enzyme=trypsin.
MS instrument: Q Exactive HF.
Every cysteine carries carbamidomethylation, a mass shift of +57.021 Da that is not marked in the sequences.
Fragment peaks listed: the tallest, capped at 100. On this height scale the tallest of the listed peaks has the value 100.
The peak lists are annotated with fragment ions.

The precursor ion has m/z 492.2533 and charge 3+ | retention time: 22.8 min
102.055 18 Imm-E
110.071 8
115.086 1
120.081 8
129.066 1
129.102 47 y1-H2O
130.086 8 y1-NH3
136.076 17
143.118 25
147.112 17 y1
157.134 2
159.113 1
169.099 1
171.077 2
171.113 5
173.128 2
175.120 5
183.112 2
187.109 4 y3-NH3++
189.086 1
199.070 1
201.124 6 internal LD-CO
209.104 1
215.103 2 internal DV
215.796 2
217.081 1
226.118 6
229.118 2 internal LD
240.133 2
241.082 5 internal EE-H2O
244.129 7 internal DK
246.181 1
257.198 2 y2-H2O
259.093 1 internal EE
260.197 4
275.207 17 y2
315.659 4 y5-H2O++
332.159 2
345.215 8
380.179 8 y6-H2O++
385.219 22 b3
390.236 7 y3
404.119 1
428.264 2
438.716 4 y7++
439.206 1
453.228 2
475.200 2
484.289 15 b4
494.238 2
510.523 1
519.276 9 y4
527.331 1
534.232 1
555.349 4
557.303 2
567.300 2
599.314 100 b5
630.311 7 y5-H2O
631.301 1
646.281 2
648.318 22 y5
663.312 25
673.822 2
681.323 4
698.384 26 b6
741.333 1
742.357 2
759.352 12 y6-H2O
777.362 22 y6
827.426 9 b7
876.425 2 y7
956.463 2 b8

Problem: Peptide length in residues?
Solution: The peptide is 12 residues long.

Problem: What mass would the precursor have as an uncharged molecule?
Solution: 1473.738 Da, obtained as 3 × (m/z − 1.00728).

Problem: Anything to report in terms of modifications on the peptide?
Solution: No, none to report.

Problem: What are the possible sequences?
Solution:
  RLDVDVEEEDKK - 99%

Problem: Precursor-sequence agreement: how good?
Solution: +4.7 ppm, based on a calculated m/z of 492.2510.